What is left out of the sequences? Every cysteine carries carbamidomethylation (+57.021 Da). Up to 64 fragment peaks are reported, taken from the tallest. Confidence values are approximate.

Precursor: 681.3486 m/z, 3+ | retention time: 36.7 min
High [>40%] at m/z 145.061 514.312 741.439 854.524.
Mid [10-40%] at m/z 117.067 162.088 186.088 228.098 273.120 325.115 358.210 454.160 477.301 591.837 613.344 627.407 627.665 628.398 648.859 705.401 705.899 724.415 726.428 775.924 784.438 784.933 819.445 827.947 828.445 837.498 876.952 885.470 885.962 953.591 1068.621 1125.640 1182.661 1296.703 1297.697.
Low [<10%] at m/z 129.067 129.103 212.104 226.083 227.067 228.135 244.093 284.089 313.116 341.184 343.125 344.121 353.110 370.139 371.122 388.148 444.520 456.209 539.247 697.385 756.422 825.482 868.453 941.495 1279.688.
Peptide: SGQN[Deamidated]SGTLNGGDVINLRPNK (confidence 0.98)
PTMs: deamidation on N4; Formula: C83H140N28O32; Intensity explained: 74%; Bond coverage: 14 of 19; From protein: Ras-related protein Rab-23 (RAB23, Q9ULC3); Residues: 202-221; Neutral mass: 2041.024 Da; Residues the ladder does not order: S1-G2, G6-T7, N15-L16, P18-K20
Matched peaks: 358.210 = y3; 514.312 = y4; 741.439 = y6; 854.524 = y7; 953.591 = y8; 477.301 = y8++; 1068.621 = y9; 1125.640 = y10; 1182.661 = y11; 591.837 = y11++; 1296.703 = y12; 648.859 = y12++; 705.401 = y13++; 784.438 = y15++; 827.947 = y16++; 885.470 = y17++; 145.061 = b2; 273.120 = b3; 388.148 = b4; 129.103 = y1-H2O; 341.184 = y3-NH3; 724.415 = y6-NH3; 837.498 = y7-NH3; 1279.688 = y12-NH3; 775.924 = y15-NH3++; 819.445 = y16-NH3++; 876.952 = y17-NH3++; 370.139 = b4-H2O; 371.122 = b4-NH3; 117.067 = a2; 186.088 = internal GQ; 212.104 = internal PN; 228.135 = internal LN; 244.093 = internal QN[Deamidated]; 344.121 = internal NGGD; 705.899 = y13++ 13C; 784.933 = y15++ 13C; 828.445 = y16++ 13C; 1297.697 = y12 13C

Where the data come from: The analysed material came from Homo sapiens. MS/MS fragmentation: HCD.